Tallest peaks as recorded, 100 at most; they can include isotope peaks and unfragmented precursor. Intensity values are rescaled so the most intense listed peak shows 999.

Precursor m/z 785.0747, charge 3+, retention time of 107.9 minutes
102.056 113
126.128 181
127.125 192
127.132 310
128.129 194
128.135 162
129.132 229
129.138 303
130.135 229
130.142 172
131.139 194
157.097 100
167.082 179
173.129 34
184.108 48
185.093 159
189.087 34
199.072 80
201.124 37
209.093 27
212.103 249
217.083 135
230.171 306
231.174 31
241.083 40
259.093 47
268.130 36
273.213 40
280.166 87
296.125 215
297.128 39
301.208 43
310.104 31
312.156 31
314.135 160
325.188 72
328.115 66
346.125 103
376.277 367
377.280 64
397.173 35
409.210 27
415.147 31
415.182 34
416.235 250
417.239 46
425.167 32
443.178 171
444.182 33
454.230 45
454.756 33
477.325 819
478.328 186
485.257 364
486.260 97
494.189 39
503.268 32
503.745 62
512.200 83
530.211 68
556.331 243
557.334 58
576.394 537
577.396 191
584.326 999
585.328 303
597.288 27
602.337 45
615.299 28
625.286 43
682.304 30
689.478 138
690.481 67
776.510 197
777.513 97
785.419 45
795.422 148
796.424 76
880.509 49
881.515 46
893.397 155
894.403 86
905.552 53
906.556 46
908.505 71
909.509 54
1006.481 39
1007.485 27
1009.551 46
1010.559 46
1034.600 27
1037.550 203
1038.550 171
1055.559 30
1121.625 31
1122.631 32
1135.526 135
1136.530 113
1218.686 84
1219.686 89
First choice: [TMT6plex]-ADS[Phospho]VPNLEPSEESLVTK[TMT6plex]
Match confidence: confident, 99%
Modifications: a TMT 6/10/11-plex tag on the N-terminus, phosphorylation on S3 and a TMT 6/10/11-plex tag on K17; Chemical formula: C93[13C]8H168N21[15N]2O38P; Error: +6.6 ppm; Bond coverage: 14 of 16; Measured neutral mass: 2352.202 Da
Annotated peaks: 102.06 immonium E, 126.13 reporter, 127.13 reporter, 127.13 reporter, 128.13 reporter, 128.14 reporter, 129.13 reporter, 129.14 reporter, 130.14 reporter, 130.14 reporter, 131.14 reporter, 157.10 int(PS-CO), 167.08 int(PS-H2O), 173.13 int(SL-CO), 184.11 int(PN-CO), 185.09 int(PS), 189.09 int(SE-CO), 199.07 int(SE-H2O), 201.12 int(SL), 212.10 int(PN), 217.08 int(SE), 230.17 intact tag, 231.17 intact tag M+1, 241.08 int(EE-H2O), 259.09 int(EE), 273.21 a1, 296.13 int(EPS-H2O), 297.13 int(EPS-H2O) M+1, 301.21 b1, 314.14 int(EPS), 325.19 int(PNL), 328.12 int(SEE-H2O), 346.13 int(SEE), 376.28 y1, 377.28 y1 M+1, 416.24 b2, 417.24 b2 M+1, 443.18 int(EPSE), 444.18 int(EPSE) M+1, 454.23 int(PNLE), 477.33 y2, 478.33 y2 M+1, 485.26 b3-H3PO4, 486.26 b3-H3PO4 M+1, 530.21 int(PSEES), 576.39 y3, 577.40 y3 M+1, 584.33 b4-H3PO4, 585.33 b4-H3PO4 M+1, 682.30 b4, 689.48 y4, 690.48 y4 M+1, 776.51 y5, 777.51 y5 M+1, 795.42 b6-H3PO4, 796.42 b6-H3PO4 M+1, 893.40 b6, 894.40 b6 M+1, 905.55 y6, 906.56 y6 M+1, 908.51 b7-H3PO4, 909.51 b7-H3PO4 M+1, 1006.48 b7, 1007.49 b7 M+1, 1034.60 y7, 1037.55 b8-H3PO4, 1038.55 b8-H3PO4 M+1, 1121.63 y8, 1122.63 y8 M+1, 1135.53 b8, 1136.53 b8 M+1, 1218.69 y9, 1219.69 y9 M+1

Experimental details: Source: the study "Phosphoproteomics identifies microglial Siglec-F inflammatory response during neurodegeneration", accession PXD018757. The sample under study is from Mus musculus. Experimental condition: method: TMT labelled, phosphopeptide enrichment, LC-MS/MS. The protease here was trypsin. These are HCD spectra.